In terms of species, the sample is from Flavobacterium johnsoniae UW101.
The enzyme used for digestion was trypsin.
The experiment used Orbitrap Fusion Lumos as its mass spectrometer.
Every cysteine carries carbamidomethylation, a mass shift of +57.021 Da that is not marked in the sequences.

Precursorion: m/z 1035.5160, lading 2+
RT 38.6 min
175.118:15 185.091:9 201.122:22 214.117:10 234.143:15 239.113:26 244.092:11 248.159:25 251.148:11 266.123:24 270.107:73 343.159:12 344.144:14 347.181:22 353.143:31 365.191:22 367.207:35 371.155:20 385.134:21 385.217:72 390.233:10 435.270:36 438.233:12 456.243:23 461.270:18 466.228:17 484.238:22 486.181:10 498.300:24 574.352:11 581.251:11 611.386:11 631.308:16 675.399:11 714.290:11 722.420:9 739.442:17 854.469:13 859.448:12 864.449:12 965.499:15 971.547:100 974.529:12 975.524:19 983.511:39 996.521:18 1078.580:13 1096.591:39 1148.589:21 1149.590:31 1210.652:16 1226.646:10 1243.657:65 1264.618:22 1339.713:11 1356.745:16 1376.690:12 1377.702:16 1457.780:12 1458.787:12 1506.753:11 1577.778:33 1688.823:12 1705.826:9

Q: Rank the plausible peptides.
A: VEDPGDTLFLEDQLIHTK
Probability: 99%

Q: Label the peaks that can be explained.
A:
270.107	int. DPG
385.217	y3
1243.657	y10
983.511	y8
1096.591	y9
367.207	y3-H2O
248.159	y2
498.300	y4
201.122	a2
484.238	int. PGDTL
385.134	int. DPGD
371.155	int. PGDT
739.442	y6
631.308	int. PGDTLF
1356.745	y11
965.499	y8-H2O
344.144	b3
1078.580	y9-H2O
854.469	y7
1458.787	y12 isotope
1457.780	y12
611.386	y5
714.290	b7
1339.713	y11-NH3
1226.646	y10-NH3
722.420	y6-NH3
Probable co-eluting peptide: VNETTWELTGTYTIAGVSK, charge 2, m/z 1035.52; its peaks: b2 214.117, y2 234.143, b3 343.159, y4 390.233, y5 461.270, y6 574.352, y7 675.399